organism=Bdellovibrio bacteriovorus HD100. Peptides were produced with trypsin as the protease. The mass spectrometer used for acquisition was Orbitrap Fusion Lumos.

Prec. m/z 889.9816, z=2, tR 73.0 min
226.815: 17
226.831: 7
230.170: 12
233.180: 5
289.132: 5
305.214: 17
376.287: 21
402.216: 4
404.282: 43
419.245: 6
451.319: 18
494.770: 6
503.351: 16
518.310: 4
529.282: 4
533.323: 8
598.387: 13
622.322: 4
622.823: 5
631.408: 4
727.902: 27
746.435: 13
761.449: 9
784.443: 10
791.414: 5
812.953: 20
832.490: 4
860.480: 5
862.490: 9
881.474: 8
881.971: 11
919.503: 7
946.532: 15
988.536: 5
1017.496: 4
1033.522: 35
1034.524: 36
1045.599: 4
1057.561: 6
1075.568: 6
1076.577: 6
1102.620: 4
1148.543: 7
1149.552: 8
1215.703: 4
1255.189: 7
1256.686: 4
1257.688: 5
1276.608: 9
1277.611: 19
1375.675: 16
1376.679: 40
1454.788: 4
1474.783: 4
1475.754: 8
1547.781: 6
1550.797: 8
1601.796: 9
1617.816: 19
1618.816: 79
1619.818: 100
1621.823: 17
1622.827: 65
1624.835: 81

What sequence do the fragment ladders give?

Since the precursor at m/z 889.9816 has charge 2+, its neutral mass is 1777.949 Da.

With water plus a proton (19.018) as the starting point, the y ladder from the C-terminus reads:
y 419.245: +400.227 = residues left unassigned
y 518.310: +99.065 = V
y 791.414: +273.104 = a gap consistent with S + W
y 1033.522: +242.108 = a gap consistent with E + L/I, or N + Q
y 1148.543: +115.021 = D
y 1276.608: +128.065 = Q
y 1375.675: +99.067 = V
What remains between the final y ion and the whole peptide (MH+)? 403.28 = V with the terminal +304.21

Here is the b series, read from the N-terminus and starting from a proton (1.007):
b1 404.282: +403.275 = V with the terminal +304.21
b2 503.351: +99.069 = V
b3 631.408: +128.057 = Q
b4 746.435: +115.027 = D
b5 860.480: +114.045 = N
b6 988.536: +128.056 = Q
b7 1075.568: +87.032 = S

Between the cleavages of b 1075.568 and y 518.310, by the precursor mass: 186.09 = W

What the steps support is (+304.21)-VVQDNQSWV[gap 400.227]; they leave the rest open.

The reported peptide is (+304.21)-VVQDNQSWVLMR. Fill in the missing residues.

LMR weighs 400.226, for the gap of 400.227.
Calculated mass 1777.947 Da; observed 1777.949 Da.

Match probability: 99%
Explained peaks: 419.25: y3, 518.31: y4, 791.41: y6, 1033.52: y8, 1148.54: y9, 1276.61: y10, 1375.68: y11, 404.28: b1, 503.35: b2, 631.41: b3, 746.44: b4, 860.48: b5, 988.54: b6, 1075.57: b7, 289.13: y2-NH3, 402.22: y3-NH3, 1057.56: b7-H2O, 376.29: a1, 305.21: intact tag, 1034.52: y8+i, 1076.58: b7+i, 1149.55: y9+i
Looks chimeric with: (+304.21)-LDK(+304.21)ESASDLGVGGAYFK(+304.21) (3+, m/z 890.50): 451.32: y1, 533.32: b2, 598.39: y2, 761.45: y3, 832.49: y4, 946.53: y6, 1045.60: y7, 1102.62: y8, 1215.70: y9, 1454.79: b8